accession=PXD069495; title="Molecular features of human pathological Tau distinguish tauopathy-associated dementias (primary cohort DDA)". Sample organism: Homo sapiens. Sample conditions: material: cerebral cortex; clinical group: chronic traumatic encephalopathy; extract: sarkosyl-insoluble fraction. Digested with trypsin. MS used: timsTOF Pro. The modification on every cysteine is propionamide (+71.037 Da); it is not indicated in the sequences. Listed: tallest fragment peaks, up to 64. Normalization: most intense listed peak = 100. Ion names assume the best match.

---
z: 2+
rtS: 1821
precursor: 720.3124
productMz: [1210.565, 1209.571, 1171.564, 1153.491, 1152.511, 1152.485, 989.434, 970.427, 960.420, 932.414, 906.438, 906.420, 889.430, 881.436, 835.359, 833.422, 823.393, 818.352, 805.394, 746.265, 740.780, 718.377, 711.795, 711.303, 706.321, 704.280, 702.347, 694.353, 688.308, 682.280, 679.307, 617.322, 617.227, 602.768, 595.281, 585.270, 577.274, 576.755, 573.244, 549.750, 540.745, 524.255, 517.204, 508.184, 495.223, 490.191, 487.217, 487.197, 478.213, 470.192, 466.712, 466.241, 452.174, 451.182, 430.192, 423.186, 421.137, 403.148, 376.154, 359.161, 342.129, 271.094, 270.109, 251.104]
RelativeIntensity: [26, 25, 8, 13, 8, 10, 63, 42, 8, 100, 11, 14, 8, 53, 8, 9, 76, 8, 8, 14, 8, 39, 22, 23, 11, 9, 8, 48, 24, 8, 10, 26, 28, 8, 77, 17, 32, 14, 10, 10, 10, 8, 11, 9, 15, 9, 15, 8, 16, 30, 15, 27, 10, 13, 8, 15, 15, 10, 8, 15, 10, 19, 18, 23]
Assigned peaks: 478.21 [y3 +CER]; 577.27 [y4 +V]; 706.32 [y5 +E]; 835.36 [y6 +E]; 932.41 [y7 +P]; 466.71 [y7^2]; 989.43 [y8 +G]; 495.22 [y8^2]; 1152.51 [y9 +Y]; 576.76 [y9^2]; 451.18 [b4]; 688.31 [y5-18]; 270.11 [b3-18]; 490.19 [b5-18]; 423.19 [a4]; 711.30 [prec-18^2]; 711.80 [prec-17^2]
Top candidate: ATDYGPEEVCER, high
PTMs: only the fixed ones; Molecular formula: C59H90N16O24S; Calculated monoisotopic mass: 1438.6035 Da; Precursor mass error: +4.7 ppm; Intensity explained: 32%; Protein: TSC22 domain family protein 2 (TSC22D2, O75157); Neutral mass: 1438.610 Da
Probably co-isolated: TEGDGVYTLNNEK/2 at m/z 720.34, with 403.15 [b4]; 718.38 [y6]; 881.44 [y7]; 1209.57 [y11]